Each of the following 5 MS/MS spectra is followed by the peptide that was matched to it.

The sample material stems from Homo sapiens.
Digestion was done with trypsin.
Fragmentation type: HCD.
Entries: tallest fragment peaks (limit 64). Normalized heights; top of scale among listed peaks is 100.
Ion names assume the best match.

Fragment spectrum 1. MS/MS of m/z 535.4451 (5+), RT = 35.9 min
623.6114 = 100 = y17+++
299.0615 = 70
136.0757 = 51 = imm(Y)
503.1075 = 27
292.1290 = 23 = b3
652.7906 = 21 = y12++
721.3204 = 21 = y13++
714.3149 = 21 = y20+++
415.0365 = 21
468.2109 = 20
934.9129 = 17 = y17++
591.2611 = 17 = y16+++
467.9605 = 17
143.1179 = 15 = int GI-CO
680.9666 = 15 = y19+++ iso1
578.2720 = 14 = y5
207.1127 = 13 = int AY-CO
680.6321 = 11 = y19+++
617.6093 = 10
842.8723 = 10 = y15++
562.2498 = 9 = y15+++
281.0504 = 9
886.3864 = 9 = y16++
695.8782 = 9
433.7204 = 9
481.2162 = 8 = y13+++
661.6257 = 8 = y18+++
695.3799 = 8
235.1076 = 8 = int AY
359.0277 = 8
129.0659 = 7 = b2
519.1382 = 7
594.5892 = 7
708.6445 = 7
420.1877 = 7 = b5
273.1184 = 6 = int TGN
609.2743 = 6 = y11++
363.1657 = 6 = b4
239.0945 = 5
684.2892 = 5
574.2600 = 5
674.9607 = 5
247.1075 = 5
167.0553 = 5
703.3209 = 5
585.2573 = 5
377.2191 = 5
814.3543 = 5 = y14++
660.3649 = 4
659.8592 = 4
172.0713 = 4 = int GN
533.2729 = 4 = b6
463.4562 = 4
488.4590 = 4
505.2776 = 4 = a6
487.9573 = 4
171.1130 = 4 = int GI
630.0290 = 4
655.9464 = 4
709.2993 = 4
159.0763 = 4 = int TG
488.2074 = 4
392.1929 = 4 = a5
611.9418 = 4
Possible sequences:
* GAYAGITGNPSGWHSSSRGHDGMSQR (very high, 99%)
PTMs: none; Mass error: -0.3 ppm; Matched intensity: 59%

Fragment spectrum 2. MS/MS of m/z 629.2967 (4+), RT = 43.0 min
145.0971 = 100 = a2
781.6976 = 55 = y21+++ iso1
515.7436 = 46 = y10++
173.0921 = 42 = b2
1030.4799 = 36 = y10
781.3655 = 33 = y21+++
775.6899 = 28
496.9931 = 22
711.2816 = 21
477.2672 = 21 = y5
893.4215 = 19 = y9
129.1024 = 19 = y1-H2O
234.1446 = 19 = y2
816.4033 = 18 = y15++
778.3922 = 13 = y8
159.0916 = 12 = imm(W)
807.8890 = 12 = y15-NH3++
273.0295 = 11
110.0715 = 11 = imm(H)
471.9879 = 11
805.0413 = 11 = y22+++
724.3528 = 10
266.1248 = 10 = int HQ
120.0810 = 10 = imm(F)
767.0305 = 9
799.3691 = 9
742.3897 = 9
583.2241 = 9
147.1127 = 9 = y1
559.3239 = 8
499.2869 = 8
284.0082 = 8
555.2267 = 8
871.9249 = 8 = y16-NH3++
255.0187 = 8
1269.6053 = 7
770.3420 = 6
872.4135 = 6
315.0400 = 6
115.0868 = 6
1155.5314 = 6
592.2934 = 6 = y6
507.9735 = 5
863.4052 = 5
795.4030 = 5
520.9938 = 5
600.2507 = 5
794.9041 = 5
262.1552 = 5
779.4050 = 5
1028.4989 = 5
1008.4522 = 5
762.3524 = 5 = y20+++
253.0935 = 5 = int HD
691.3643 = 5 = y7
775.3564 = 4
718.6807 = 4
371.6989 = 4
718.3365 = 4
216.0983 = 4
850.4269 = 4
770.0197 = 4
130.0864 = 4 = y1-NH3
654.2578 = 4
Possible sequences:
* TAGDSWHQPSLFR(cit)HDSVDSGVSK (high, 85%)
* TAGDSWHQ(deam)PSLFRHDSVDSGVSK (very low, 15%)
PTMs: citrullination on R13; Mass error: +0.2 ppm; Matched intensity: 63%

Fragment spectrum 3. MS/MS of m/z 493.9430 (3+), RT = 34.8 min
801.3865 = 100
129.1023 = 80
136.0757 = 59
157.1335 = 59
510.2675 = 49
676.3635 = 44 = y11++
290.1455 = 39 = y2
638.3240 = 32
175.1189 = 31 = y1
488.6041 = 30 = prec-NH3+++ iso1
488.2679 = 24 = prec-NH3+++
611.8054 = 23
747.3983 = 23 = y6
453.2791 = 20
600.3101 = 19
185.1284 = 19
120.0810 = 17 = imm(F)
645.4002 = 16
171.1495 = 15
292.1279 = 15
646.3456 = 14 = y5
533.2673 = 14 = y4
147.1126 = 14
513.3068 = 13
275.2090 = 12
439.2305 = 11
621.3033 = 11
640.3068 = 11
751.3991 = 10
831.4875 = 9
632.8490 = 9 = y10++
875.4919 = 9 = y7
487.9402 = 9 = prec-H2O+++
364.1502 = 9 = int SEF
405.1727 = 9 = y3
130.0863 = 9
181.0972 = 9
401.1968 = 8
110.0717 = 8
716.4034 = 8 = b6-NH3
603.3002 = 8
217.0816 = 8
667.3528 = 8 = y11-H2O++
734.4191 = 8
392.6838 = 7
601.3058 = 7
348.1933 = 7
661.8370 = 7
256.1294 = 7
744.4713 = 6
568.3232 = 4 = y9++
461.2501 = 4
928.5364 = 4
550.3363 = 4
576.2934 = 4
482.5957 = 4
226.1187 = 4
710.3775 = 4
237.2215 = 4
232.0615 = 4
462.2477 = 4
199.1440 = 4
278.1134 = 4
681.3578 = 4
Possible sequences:
* KSEFLKTLKDDR (very high, 99%)
PTMs: none; Mass error: -1.4 ppm; Matched intensity: 29%

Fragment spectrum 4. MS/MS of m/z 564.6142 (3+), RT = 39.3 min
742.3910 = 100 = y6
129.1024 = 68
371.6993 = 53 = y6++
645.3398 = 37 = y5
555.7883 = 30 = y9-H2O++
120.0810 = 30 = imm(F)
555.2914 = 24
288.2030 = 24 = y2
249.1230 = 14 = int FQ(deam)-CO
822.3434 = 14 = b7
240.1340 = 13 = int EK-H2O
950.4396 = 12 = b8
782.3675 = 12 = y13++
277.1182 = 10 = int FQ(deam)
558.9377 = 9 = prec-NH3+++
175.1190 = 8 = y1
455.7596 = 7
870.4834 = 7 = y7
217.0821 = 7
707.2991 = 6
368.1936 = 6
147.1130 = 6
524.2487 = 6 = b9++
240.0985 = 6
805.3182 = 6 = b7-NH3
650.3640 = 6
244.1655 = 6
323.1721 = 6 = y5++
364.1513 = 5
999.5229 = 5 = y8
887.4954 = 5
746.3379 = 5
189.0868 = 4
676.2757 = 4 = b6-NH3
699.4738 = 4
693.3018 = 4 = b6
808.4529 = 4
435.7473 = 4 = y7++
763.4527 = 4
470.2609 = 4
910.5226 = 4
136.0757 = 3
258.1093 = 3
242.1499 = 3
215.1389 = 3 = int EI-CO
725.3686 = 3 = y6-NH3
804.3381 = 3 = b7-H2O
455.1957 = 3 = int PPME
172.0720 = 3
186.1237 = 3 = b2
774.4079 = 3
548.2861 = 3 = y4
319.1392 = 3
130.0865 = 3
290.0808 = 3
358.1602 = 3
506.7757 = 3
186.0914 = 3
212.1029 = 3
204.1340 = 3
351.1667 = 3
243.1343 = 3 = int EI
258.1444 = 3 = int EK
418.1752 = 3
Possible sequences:
* KGC(cam)AFQ(deam)EKPPMEIR (very high, 99%)
PTMs: carbamidomethylation on C3 and deamidation on Q6; Mass error: +2.2 ppm; Matched intensity: 66%

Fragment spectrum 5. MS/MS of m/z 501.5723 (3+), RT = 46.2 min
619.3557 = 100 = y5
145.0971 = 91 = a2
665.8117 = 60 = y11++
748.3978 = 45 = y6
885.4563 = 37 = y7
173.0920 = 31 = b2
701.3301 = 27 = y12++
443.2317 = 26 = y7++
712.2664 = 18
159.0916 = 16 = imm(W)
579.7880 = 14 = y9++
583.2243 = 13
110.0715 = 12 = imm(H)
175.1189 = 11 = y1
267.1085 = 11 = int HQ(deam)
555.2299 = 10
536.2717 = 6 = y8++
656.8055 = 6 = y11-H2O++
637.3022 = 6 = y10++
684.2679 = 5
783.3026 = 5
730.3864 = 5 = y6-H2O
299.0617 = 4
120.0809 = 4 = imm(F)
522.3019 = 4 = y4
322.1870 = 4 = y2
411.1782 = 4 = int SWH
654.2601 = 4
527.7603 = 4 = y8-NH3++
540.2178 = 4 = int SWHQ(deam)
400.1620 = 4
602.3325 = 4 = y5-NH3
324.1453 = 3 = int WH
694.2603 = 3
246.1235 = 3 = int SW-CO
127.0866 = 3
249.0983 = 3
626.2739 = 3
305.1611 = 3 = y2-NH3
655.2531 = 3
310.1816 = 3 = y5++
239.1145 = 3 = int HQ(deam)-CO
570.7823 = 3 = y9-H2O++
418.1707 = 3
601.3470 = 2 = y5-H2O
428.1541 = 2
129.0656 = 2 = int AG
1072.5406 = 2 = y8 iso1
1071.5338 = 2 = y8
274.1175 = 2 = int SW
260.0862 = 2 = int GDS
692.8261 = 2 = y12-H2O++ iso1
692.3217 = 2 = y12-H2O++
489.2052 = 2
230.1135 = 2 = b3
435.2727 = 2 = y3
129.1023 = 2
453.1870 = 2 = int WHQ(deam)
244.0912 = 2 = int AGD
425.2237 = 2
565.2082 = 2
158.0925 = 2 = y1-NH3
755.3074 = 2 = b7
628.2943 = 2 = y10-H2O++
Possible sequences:
* TAGDSWHQ(deam)PSLFR (very high, 99%)
PTMs: deamidation on Q8; Mass error: +0.1 ppm; Matched intensity: 86%